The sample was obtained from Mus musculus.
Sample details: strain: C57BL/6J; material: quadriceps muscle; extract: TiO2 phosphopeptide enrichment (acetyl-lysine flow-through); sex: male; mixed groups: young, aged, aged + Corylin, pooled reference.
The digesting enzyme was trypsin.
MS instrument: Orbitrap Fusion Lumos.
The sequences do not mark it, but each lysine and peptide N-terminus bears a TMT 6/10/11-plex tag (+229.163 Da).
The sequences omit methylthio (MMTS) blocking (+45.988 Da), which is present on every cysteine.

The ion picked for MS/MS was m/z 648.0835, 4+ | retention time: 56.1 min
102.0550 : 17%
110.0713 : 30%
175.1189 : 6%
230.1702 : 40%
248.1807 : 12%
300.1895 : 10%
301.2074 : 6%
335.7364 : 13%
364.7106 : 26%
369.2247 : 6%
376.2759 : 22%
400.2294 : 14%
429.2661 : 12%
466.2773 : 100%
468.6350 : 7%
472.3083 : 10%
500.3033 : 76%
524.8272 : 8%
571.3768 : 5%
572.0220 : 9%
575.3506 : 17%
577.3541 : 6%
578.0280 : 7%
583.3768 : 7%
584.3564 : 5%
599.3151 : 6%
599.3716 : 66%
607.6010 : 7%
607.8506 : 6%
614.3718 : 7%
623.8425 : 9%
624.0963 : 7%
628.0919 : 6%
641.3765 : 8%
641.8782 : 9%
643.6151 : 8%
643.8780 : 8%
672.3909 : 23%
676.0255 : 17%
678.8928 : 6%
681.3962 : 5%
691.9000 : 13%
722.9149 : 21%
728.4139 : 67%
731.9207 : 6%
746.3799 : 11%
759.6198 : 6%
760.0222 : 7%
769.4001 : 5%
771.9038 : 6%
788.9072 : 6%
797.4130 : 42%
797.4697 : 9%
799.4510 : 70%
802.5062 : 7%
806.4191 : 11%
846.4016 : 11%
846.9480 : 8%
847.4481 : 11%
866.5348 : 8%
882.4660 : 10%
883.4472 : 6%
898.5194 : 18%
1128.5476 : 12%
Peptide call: AAGAVEAVCTGHTGKVS[Phospho]PPPR
Match confidence: 95%
Could also be: -
Modifications: phosphorylation on S17
Molecular formula: C102[13C]8H184N29[15N]2O34PS2
Monoisotopic mass: 2588.3010 Da
Backbone bonds with an ion: 11 of 20
Protein: Serine/threonine-protein phosphatase 6 regulatory subunit 2 (Ppp6r2, Q8R3Q2)
Location: 804-824
Neutral mass: 2588.305 Da
Matched peaks: immonium E = 102.06; immonium H = 110.07; y_1 = 175.12; tag ion = 230.17; b_1 = 301.21; y_3 = 369.22; b_3 = 429.27; y_4 = 466.28; a_4 = 472.31; b_4 = 500.30; y_8-H3PO4^2+ = 524.83; a_5 = 571.38; y_9-H3PO4^2+ = 575.35; b_5 = 599.37; y_10-H3PO4^2+ = 643.88; y_11-H3PO4^2+ = 672.39; y_12-H3PO4^2+ = 722.91; b_6 = 728.41; y_12^2+ = 771.90; y_13-H3PO4^2+ = 797.41; b_7 = 799.45; y_13^2+ = 846.40; y_14-H3PO4^2+ = 846.95; y_14-H3PO4^2+ isotope = 847.45; y_15-H3PO4^2+ = 882.47; b_8 = 898.52